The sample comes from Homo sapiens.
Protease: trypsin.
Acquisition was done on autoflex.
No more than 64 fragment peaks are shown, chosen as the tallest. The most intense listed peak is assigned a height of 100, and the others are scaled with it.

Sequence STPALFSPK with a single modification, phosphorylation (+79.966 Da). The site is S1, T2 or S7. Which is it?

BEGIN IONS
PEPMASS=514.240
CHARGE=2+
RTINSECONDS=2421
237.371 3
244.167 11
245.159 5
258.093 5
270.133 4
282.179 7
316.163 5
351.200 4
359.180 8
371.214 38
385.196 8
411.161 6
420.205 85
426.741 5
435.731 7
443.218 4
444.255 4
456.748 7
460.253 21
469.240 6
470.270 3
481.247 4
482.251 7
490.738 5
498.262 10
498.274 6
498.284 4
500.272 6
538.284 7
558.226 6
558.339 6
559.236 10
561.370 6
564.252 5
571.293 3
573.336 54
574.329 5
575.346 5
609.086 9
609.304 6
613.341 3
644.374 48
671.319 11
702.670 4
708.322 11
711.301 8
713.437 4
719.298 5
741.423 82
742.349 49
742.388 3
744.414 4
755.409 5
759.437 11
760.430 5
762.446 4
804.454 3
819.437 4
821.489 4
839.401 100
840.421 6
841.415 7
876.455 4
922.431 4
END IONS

S7 bears the modification, and the peptide is STPALFS[Phospho]PK. Modification at S7 explains y7²⁺ at 420.205, y6 at 742.349 and y7 at 839.401; modification at T2 does not. On the basis of y7²⁺ at 420.205, y6 at 742.349 and y7 at 839.401, the site that fits is S7, not S1.

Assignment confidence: 99%
Ion assignments: 244.167 is y2 | 282.179 is int PAL | 371.214 is y7-H3PO4²⁺ | 411.161 is y3 | 420.205 is y7²⁺ | 460.253 is y4-H3PO4 | 470.270 is b5 | 558.226 is y4 | 573.336 is y5-H3PO4 | 644.374 is y6-H3PO4 | 671.319 is y5 | 741.423 is y7-H3PO4 | 742.349 is y6 | 839.401 is y7 | 922.431 is y8-H2O